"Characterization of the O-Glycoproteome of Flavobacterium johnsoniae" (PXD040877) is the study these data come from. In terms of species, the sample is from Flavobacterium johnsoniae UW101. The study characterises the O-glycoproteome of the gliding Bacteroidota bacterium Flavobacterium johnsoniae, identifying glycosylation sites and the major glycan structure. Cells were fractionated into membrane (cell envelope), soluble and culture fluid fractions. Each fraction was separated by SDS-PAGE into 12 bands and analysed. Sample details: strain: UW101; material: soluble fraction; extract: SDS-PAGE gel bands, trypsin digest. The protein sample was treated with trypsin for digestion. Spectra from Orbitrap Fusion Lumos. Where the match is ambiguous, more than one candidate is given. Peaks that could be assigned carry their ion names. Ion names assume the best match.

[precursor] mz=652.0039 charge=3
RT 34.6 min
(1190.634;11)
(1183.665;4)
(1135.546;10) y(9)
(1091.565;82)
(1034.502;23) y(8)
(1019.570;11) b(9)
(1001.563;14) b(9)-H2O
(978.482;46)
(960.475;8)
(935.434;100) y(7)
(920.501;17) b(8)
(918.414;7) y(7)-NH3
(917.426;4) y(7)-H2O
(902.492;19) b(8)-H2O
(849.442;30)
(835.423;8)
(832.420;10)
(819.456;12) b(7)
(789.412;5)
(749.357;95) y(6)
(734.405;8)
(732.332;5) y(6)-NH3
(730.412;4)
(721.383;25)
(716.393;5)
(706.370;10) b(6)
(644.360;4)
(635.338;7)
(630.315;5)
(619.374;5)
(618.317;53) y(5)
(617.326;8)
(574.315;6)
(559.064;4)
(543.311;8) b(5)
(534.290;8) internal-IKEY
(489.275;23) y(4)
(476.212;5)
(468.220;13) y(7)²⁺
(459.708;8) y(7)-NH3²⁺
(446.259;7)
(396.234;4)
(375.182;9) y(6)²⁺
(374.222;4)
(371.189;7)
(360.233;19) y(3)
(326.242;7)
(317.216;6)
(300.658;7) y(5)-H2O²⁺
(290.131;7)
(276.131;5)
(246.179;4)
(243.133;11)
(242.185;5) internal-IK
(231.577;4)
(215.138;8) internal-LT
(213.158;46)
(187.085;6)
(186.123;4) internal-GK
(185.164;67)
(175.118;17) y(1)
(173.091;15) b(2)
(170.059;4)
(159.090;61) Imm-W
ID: TAIKEYLTVWMEEGKR, probability 0.99
PTMs: none
Theoretical neutral mass: 1953.0030 Da
Error: -6.7 ppm
Source protein: Candidate alpha,alpha-trehalase Glycoside hydrolase family 37 (Fjoh_1262, A5FKH1)
Location: 276-291
Neutral mass: 1952.990 Da
Residues the ladder does not order: T1-A2, I3-E5, G14-K15